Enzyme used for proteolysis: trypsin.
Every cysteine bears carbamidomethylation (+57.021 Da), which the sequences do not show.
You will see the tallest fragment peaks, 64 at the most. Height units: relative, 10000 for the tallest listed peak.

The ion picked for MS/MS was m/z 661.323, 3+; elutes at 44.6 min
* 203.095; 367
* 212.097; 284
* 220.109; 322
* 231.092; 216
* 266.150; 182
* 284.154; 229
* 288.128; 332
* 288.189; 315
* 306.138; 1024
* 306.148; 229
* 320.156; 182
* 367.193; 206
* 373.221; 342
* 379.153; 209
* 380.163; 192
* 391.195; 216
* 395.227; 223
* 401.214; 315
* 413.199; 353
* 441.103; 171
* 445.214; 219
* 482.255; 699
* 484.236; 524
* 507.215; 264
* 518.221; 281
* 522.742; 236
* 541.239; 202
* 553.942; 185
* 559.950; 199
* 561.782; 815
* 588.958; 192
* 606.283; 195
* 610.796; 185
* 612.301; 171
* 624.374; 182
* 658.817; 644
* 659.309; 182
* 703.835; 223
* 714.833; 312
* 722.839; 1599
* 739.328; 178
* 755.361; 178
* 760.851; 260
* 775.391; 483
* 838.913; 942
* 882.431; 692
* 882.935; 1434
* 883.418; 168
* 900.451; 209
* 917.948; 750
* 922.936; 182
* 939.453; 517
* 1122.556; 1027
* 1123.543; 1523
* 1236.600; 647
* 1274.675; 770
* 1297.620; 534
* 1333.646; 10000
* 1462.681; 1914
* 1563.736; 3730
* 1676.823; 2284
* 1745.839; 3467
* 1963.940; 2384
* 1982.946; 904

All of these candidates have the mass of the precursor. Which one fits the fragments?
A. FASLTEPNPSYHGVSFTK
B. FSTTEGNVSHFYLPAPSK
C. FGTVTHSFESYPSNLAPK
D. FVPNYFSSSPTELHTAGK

Option A. The matched b and y ions number 12 for A, 1 for B, 4 for C and 1 for D.

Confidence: 0.99
Ions assigned:
internal GVSF 391.195
y3 395.227
b4-H2O 401.214
y4 482.255
y10^2 561.782
y17^3 612.301
y12-NH3^2 658.817
y13-H2O^2 722.839
y15^2 838.913
y16^2 882.431
y16^2+i 882.935
y17^2 917.948
b9-H2O 939.453
y10 1122.556
y11 1236.600
y12 1333.646
y13 1462.681
y14 1563.736
y15 1676.823
y16-H2O 1745.839